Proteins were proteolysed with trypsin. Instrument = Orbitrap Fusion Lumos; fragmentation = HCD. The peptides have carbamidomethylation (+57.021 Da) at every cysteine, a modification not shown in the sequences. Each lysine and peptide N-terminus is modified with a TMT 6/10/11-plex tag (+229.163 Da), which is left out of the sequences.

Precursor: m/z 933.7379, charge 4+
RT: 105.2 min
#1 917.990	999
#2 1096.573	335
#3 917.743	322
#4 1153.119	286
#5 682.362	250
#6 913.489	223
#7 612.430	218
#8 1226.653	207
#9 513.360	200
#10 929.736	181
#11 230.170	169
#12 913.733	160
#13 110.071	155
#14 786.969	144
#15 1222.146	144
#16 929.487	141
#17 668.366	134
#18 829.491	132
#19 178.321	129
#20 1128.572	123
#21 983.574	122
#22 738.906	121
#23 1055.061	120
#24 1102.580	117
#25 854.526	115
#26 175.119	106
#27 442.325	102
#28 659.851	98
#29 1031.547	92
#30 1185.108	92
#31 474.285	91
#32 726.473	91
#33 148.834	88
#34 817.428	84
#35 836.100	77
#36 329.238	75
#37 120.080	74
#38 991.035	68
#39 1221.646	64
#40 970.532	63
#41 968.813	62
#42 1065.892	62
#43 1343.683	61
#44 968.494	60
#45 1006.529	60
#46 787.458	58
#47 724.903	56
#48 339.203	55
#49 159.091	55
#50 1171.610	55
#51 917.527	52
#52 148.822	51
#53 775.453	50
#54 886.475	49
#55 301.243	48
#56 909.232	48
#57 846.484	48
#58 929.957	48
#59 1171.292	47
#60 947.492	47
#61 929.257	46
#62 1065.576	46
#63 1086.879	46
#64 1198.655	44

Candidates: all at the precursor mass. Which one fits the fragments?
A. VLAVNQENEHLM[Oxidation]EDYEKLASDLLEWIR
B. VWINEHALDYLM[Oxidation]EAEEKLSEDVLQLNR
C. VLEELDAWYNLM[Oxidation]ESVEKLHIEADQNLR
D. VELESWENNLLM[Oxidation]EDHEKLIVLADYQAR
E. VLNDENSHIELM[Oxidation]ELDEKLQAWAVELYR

Option A: VLAVNQENEHLM[Oxidation]EDYEKLASDLLEWIR.

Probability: 99%
Interpreted peaks: Imm-H 110.07, Imm-W 159.09, y1 175.12, tag ion 230.17, a1 301.24, b1 329.24, b2 442.33, y3 474.29, b3 513.36, b4 612.43, b10++ 682.36, b5 726.47, b11++ 738.91, y11++ 786.97, y6 829.49, y18+++ 836.10, b6 854.53, precursor-CH4SO++++ 917.74, precursor-CH4SO++++ isotope 917.99, precursor-NH3++++ 929.49, precursor-NH3++++ isotope 929.74, b21+++ 968.49, b7 983.57, y8 1031.55, y15++ 1055.06, b24+++ 1086.88, y16-CH4SO++ 1096.57, y9 1102.58, y16++ 1128.57, y17-CH4SO++ 1153.12, y17++ 1185.11, y10-NH3 1198.66, b9 1226.65